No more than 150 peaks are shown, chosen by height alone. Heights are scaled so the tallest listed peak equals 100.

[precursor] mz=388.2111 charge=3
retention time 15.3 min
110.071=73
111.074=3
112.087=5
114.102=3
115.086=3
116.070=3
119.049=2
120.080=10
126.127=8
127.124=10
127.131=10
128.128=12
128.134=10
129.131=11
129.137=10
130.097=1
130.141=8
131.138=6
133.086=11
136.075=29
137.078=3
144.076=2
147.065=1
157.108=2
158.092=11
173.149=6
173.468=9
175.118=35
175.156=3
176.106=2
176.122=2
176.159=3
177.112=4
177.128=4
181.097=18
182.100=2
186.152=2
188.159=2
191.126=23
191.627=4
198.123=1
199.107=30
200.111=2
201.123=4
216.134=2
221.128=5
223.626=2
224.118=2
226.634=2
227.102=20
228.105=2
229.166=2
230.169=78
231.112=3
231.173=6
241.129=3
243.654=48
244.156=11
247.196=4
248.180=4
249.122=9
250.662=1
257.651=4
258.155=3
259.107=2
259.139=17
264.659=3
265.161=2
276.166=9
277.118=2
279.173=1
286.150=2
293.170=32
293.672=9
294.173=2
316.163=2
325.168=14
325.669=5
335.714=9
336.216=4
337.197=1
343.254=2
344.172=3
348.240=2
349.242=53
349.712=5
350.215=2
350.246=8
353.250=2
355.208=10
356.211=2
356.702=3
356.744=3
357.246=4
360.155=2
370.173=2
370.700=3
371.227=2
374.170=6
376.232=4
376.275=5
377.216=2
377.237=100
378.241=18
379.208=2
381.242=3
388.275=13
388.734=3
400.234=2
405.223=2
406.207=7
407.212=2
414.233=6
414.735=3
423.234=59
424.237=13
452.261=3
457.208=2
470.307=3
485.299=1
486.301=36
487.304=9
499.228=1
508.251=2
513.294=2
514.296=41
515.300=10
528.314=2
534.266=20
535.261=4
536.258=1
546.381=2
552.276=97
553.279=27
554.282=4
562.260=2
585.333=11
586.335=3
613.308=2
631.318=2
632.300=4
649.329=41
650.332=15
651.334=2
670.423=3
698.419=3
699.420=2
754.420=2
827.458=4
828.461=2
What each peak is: 110.07 immonium H, 111.07 immonium H iso1, 112.09 immonium R-NH3, 120.08 immonium F, 126.13 reporter, 127.12 reporter, 127.13 reporter, 128.13 reporter, 128.13 reporter, 129.13 reporter, 129.14 reporter, 130.14 reporter, 131.14 reporter, 157.11 y1-H2O, 158.09 y1-NH3, 175.12 y1, 176.12 y1 iso1, 199.11 PE-CO internal, 200.11 PE-CO internal iso1, 221.13 FT-CO internal, 227.10 PE internal, 228.11 PE internal iso1, 230.17 whole tag, 231.11 FT-H2O internal, 231.17 whole tag iso1, 249.12 FT internal, 257.65 b2++, 258.16 y2-H2O, 259.11 EF-H2O internal, 259.14 y2-NH3, 276.17 y2, 277.12 EF internal, 316.16 y5-H2O++, 325.17 y5++, 325.67 y5++ iso1, 349.24 a1, 350.25 a1 iso1, 370.70 b4++, 374.17 PEF internal, 377.24 b1, 378.24 b1 iso1, 405.22 y3-H2O, 406.21 y3-NH3, 407.21 y3-NH3 iso1, 423.23 y3, 424.24 y3 iso1, 486.30 a2, 487.30 a2 iso1, 514.30 b2, 515.30 b2 iso1, 534.27 y4-H2O, 552.28 y4, 553.28 y4 iso1, 554.28 y4 iso2, 631.32 y5-H2O, 632.30 y5-NH3, 649.33 y5, 650.33 y5 iso1, 651.33 y5 iso2
Peptide: (+229.16)-FHPEFTR
Est. probability: 0.99
Molecular formula: C52[13C]4H80N13[15N]O13
Monoisotopic mass: 1161.6134 Da
Error: -1.6 ppm
Explained intensity: 70%
Source protein: Zinc-finger domain-containing protein (CTHT_0014920, G0S1V1)
Observed mass: 1161.611 Da

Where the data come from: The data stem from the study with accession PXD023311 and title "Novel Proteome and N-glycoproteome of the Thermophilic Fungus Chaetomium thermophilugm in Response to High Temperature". Organism of origin: Thermochaetoides thermophila. Sample details: strain: CGMCC 3.17990; material: mycelium; medium: CCM medium; time: 3 days growth; temperature: 30, 50 and 55 °C mixed in one TMT set; fraction: 10. Digestion was done with trypsin. MS instrument: Q Exactive Plus | fragmentation: HCD.